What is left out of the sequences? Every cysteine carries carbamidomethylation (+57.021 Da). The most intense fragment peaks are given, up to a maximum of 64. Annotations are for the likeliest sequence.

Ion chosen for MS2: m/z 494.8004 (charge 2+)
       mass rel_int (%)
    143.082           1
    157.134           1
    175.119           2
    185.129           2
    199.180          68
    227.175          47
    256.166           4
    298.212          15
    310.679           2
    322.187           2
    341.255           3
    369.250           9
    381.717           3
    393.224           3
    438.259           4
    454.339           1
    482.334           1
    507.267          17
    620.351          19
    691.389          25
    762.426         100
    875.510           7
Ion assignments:
175.119: y1 +R
322.187: y2 +F
393.224: y3 +A
507.267: y4 +N
620.351: y5 +I
310.679: y5^2
691.389: y6 +A
762.426: y7 +A
381.717: y7^2
875.510: y8 +L
438.259: y8^2
227.175: b2 +LL
298.212: b3 +A
369.250: b4 +A
482.334: b5 +I
199.180: a2
341.255: a4
454.339: a5
143.082: AA internal
157.134: LA-28 internal
185.129: LA internal
256.166: LAA internal
First choice: LLAAINAFR (0.99)
Calculated mass: 987.5866 Da | Backbone bonds with an ion: 8 of 8 | Order not shown by the fragments: none

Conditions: Recorded for this sample: run type: standard. Fragmentation was carried out by HCD. Material: synthetic peptides.